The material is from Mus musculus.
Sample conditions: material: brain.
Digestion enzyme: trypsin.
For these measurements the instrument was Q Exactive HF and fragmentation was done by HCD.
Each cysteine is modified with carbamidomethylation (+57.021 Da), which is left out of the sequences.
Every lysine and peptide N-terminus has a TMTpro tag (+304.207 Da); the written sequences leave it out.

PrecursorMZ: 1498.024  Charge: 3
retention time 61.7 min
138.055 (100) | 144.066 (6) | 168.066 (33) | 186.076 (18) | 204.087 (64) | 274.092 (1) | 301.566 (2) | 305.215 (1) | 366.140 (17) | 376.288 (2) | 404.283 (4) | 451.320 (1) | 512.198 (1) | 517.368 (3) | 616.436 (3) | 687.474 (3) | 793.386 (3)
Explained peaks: no ion series assigned
Top candidate: none found
Measured neutral mass: 4491.050 Da